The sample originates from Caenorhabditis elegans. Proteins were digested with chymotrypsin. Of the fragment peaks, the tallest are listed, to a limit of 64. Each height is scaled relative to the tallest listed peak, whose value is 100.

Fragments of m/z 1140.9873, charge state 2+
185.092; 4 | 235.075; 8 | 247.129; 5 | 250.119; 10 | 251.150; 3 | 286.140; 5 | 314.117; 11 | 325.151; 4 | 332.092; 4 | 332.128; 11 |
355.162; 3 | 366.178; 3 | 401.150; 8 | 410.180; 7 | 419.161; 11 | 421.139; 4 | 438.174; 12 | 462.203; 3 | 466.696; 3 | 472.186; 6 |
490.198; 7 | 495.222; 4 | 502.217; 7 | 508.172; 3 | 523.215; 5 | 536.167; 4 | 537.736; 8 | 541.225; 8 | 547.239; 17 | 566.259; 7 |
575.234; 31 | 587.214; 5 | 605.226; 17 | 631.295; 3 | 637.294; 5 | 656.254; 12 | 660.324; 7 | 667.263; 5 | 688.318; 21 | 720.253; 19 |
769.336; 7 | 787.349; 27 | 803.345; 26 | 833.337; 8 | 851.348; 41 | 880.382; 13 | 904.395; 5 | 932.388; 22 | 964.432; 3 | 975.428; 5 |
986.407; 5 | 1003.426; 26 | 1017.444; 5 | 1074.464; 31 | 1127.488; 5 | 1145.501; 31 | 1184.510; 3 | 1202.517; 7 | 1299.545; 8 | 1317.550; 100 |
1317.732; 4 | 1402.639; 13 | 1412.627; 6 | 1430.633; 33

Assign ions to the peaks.
185.09,int. PS
235.08,int. SM[Oxidation]
247.13,y2
251.15,int. HL
286.14,int. GDI
314.12,int. PSM[Oxidation]-H2O
332.13,int. PSM[Oxidation]
366.18,int. HLD
410.18,a4
419.16,int. PSM[Oxidation]S
421.14,int. M[Oxidation]SAD
438.17,b4
490.20,int. PSM[Oxidation]SA
495.22,int. HLDE
502.22,y5-H2O
547.24,a5
575.23,b5
605.23,int. PSM[Oxidation]SAD
660.32,a6
667.26,y6
688.32,b6
787.35,y8-CH4SO
803.35,b7
833.34,y8-H2O
851.35,y8
904.40,a8
932.39,b8
964.43,y9
975.43,a9
986.41,b9-NH3
1003.43,b9
1074.46,b10
1127.49,b11-H2O
1145.50,b11
1184.51,b12-H2O
1202.52,b12
1299.55,b13-H2O
1317.55,b13
1402.64,a14
1412.63,b14-H2O
1430.63,b14

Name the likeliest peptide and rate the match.
GDQHHLDEAAAGDIPSM[Oxidation]SADDL 0.99

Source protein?
Large ribosomal subunit protein uL1 (rpl-10a, Q9N4I4), residues 68 to 89; number of other genes with the same peptide: 2.

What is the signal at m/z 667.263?
The ion observed at m/z 667.263 is y6. It represents the last 6 residues (MSADDL), charge 1+.